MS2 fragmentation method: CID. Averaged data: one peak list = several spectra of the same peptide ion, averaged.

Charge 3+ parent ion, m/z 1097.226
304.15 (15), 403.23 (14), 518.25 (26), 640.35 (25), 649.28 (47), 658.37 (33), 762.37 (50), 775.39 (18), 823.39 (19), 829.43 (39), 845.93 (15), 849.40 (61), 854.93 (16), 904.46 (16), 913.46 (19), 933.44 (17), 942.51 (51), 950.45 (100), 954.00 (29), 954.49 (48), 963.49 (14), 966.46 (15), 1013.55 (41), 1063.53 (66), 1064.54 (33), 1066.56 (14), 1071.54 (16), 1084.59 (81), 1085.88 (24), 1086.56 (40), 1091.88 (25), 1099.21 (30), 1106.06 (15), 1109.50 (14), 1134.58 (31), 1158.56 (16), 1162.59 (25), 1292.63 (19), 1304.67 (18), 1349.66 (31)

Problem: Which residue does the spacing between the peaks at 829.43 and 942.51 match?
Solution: The interval measures 113.08 and matches leucine or isoleucine (L/I), residue mass 113.08.

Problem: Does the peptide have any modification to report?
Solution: Yes, the peptide has oxidation on W17.

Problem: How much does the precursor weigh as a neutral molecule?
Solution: That works out to 3288.656 Da: (m/z − 1.00728) × 3.

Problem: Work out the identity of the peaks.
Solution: y2 +ER 304.15 | y3 +V 403.23 | y4 +D 518.25 | y5 +M 649.28 | y6 +L 762.37 | y7 +S 849.40 | y8 +T 950.45 | y9 +L 1063.53 | y10 +A 1134.58 | y12 +GT 1292.63 | y13 +G 1349.66 | y15 2+ +TV 775.39 | b7 658.37 | b9 +GN 829.43 | b10 +L 942.51 | b11 +A 1013.55 | b12 +A 1084.59 | b7-H2O 640.35 | b12-H2O 1066.56 | y9 13C 1064.54

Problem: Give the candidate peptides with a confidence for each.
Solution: TGLISSVGNLAAPVEEW(+15.99)TVGGTALTSLMDVER
Certainty: confident, 99%